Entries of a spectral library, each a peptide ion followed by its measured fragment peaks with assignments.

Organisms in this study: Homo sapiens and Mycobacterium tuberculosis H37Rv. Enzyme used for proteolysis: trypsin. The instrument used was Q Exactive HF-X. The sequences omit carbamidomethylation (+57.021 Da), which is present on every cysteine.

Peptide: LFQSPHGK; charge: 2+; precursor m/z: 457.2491
'136.076': 999; '120.081': 623 = imm F; '233.165': 458 = a2+; '299.139': 311; '636.310': 247 = y6-NH3+; '586.393': 216
'438.246': 215 = y4+; '800.404': 175 = y7+; '653.338': 173 = y6+; '341.193': 170 = y3+; '344.182': 167; '129.102': 162 = y1-H2O+
'525.279': 153 = y5+; '341.218': 149; '702.398': 143; '242.150': 142; '157.134': 138; '728.373': 134
'635.326': 129 = y6-H2O+; '400.228': 123; '147.113': 112 = y1+; '211.144': 105; '246.181': 105; '197.129': 96
'215.139': 94; '175.119': 92; '101.071': 91 = imm Q; '532.292': 90; '183.150': 83; '204.134': 82 = y2+
'110.072': 79 = imm H; '155.082': 76; '749.457': 74; '420.235': 74 = y4-H2O+; '615.288': 73; '187.144': 70
'261.160': 66 = b2+; '405.212': 65; '416.286': 60; '196.145': 59; '268.166': 59; '171.113': 58
'799.451': 56; '235.119': 55; '531.289': 55; '313.224': 54; '130.086': 54 = y1-NH3+; '276.134': 54
'327.134': 53; '433.182': 53; '701.394': 50; '429.899': 47; '400.705': 47 = y7++; '515.355': 45
'557.322': 43; '226.119': 43; '185.129': 42; '432.224': 41; '383.187': 40; '143.118': 40
'303.177': 40; '318.658': 40 = y6-NH3++; '433.221': 40; '532.780': 39
ID confidence: 99%

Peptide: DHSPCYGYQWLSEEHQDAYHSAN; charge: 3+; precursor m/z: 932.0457
'253.092': 999 = b2+; '340.124': 525 = b3+; '110.071': 402 = imm H; '322.114': 228 = b3-H2O+; '225.098': 199 = a2+; '159.091': 146 = imm W
'136.075': 127 = imm Y; '1228.005': 123 = y20++; '428.188': 123 = y4+; '1387.548': 109 = y12+; '1108.413': 102 = b9+; '129.102': 95
'244.165': 84; '133.061': 84 = y1+; '1219.496': 83 = y20-NH3++; '236.066': 76; '258.090': 66 = PC internal; '1042.430': 64 = y9+
'1126.458': 60; '1272.020': 58 = y21++ M+1; '1500.630': 54 = y13+; '272.172': 51; '888.351': 51 = y8-NH3+; '662.287': 49 = y6+
'769.297': 49 = PCYGYQ internal; '1370.528': 46 = y12-NH3+; '817.292': 45 = b7+; '235.081': 45 = b2-H2O+; '1686.712': 45 = y14+; '1183.969': 44 = b19++
'292.104': 43; '1153.472': 42 = y10-H2O+; '1170.469': 42 = y19-H2O++; '1083.444': 41; '1069.445': 40; '1117.450': 40
'421.152': 38 = PCY internal; '410.177': 38 = y4-H2O+; '1102.440': 38 = b18++; '147.112': 38; '905.370': 36 = y8+; '1263.010': 35 = y21-NH3++
'591.252': 35 = y5+; '1271.525': 34 = y21++; '1294.488': 34 = b10+; '955.374': 34; '980.351': 33 = b8+; '101.071': 33 = imm Q
'760.269': 33 = b6+; '120.081': 33; '641.238': 32 = PCYGY internal; '130.086': 31; '777.311': 30 = y7+; '521.719': 29 = y9++
'1068.463': 28; '1218.993': 28 = y20-H2O++; '1017.928': 28 = y17++; '1082.945': 28; '1161.475': 28; '133.043': 28 = imm C(cam)
'1067.417': 28; '1300.519': 28 = y11+; '1090.397': 27 = b9-H2O+; '130.065': 27
ID confidence: 99%

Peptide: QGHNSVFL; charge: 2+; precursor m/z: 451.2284
'120.081': 999 = imm F; '175.118': 171; '132.101': 149 = y1+; '129.102': 140; '279.169': 126 = y2+; '605.277': 121 = b6-H2O+
'110.071': 110 = imm H; '623.288': 103 = b6+; '322.186': 90; '136.075': 80; '147.112': 77; '524.219': 75 = b5+
'507.193': 70 = b5-NH3+; '159.091': 67; '588.250': 64; '506.210': 61 = b5-H2O+; '253.608': 54 = b5-H2O++; '158.092': 52 = a2+
'130.086': 51; '298.150': 50; '489.182': 48; '199.180': 47; '420.162': 43 = b4-NH3+; '606.260': 42 = b6-NH3+
'595.293': 41 = a6+; '221.128': 41; '130.065': 40; '262.614': 37 = b5++; '197.128': 36; '165.102': 36
'159.112': 35 = SV-CO internal; '779.477': 35; '433.218': 34; '787.432': 32; '587.268': 32; '173.128': 32
'488.198': 31; '170.060': 31; '615.357': 30; '155.081': 29; '586.329': 29; '101.071': 28 = a1+
'578.265': 28; '102.055': 28; '675.400': 27; '280.163': 27; '289.145': 26; '323.145': 25 = b3+
'280.632': 24; '473.246': 24; '770.359': 24 = b7+; '621.266': 24; '127.086': 24; '577.283': 24
'700.398': 23; '185.164': 23; '103.054': 23; '233.164': 23; '289.637': 23; '892.561': 22
'434.204': 22; '187.107': 22 = SV internal; '715.374': 22; '201.123': 21
ID confidence: 95%